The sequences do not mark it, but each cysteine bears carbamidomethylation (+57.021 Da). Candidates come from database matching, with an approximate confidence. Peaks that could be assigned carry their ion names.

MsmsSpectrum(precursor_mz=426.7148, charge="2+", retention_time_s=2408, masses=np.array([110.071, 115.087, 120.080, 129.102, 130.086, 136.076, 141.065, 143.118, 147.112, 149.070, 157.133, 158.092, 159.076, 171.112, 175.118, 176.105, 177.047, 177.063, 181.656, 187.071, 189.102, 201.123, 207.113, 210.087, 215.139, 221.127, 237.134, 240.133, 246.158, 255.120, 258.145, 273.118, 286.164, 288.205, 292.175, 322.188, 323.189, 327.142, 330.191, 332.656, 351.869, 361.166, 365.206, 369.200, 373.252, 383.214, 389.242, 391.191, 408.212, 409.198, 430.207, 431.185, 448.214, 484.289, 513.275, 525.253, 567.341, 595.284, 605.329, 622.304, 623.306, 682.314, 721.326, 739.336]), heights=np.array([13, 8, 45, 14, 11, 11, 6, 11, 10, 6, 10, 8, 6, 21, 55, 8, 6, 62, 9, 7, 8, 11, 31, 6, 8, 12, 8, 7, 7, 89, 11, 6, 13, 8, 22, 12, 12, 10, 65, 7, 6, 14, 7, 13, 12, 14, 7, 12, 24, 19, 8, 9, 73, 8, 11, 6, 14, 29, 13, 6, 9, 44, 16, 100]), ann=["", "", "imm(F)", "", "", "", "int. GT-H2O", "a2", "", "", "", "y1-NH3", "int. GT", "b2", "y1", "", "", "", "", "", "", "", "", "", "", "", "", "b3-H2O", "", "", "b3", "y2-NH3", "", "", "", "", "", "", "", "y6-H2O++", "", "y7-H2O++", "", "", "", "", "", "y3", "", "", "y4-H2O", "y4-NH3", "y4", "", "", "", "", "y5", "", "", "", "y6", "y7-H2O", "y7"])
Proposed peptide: LGSFGTDR
Est. probability: 99%
Alternatives: -
Modified residues: none | Backbone bonds with an ion: 6 of 7 | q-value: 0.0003 | Protein: Putative amidase AmiA2 (amiA2, P9WQ99) | Protein positions: 406-413 | Stretches of unproven order: T6-D7

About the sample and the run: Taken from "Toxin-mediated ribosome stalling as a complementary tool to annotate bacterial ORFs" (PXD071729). The sample under study is from Mycobacterium tuberculosis H37Rv. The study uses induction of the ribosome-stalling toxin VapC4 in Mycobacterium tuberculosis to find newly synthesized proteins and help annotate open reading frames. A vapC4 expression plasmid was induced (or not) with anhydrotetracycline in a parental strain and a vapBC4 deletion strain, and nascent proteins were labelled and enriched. Digest: trypsin. The peptides were measured on Orbitrap Eclipse.